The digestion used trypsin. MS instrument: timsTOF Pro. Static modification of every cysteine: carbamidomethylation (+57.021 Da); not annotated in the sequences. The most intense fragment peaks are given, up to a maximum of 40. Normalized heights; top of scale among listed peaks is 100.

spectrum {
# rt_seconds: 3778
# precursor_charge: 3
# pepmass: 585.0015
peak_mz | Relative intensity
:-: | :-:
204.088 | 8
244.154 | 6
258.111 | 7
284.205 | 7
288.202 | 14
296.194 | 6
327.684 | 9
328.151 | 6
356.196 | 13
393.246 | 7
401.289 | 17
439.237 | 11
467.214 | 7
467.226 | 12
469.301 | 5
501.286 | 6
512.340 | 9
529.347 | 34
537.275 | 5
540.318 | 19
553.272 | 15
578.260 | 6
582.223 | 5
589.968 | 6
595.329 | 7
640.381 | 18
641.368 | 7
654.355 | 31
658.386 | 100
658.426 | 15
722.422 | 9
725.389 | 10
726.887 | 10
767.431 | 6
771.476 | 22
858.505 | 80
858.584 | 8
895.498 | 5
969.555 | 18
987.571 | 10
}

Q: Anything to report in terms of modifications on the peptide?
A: Negative.

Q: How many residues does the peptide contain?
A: Number of residues: 16.

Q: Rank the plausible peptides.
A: AIVQQGGLQSIEQLIR [99%]

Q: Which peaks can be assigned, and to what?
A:
internal EQ: 258.11
y(2): 288.20
y(3): 401.29
y(4): 529.35
b(5): 540.32
y(5)-H2O: 640.38
y(5)-NH3: 641.37
b(7): 654.36
y(5): 658.39
y(13)-NH3²⁺: 726.89
b(8): 767.43
y(6): 771.48
y(7): 858.51
b(9): 895.50
y(8)-NH3: 969.56

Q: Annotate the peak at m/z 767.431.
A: The m/z 767.431 peak is b(8), meaning the first 8 residues (AIVQQGGL), charge 1+.